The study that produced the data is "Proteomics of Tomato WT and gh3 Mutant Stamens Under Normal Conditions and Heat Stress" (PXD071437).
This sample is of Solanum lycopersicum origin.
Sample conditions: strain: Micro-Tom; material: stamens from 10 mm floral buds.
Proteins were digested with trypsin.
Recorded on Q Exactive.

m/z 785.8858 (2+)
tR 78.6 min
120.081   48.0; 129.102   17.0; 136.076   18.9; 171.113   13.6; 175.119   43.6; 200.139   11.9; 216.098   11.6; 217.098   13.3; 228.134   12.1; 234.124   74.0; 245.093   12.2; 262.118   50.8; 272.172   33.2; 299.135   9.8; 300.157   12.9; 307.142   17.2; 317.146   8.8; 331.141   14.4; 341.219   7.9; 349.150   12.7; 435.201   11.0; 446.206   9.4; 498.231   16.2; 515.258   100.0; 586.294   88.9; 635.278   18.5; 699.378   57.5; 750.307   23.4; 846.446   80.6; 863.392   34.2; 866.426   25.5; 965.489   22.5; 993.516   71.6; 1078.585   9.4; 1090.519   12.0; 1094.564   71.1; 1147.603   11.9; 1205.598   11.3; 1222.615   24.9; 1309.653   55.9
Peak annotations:
175.119 → y1
515.258 → y4
586.294 → y5
699.378 → y6
846.446 → y7
993.516 → y8
1094.564 → y9
1222.615 → y10
1309.653 → y11
262.118 → b2
349.150 → b3
498.231 → y4-NH3
1205.598 → y10-NH3
245.093 → b2-NH3
331.141 → b3-H2O
234.124 → a2
216.098 → int(SQ)
299.135 → int(SQT-H2O)
317.146 → int(SQT)
120.081 → F immonium
Best hit: NFSQTFFLAPQDR
Confidence in the match: very strong, 99%
Modifications: none
Elemental formula: C72H103N19O21
Monoisotopic mass: 1569.7576 Da
Error: -0.3 ppm
Intensity explained: 72%
Bond coverage: 9 of 12
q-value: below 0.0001
Observed mass: 1569.757 Da
Probable second peptide in the scan: KIASTYSDVISVNILDAEQC[Carbamidomethyl]K (3+, m/z 785.41): y2 307.142, y3 435.201, y5 635.278, y6 750.307, y7 863.392, b8 866.426, b9 965.489, b10 1078.585, y9 1090.519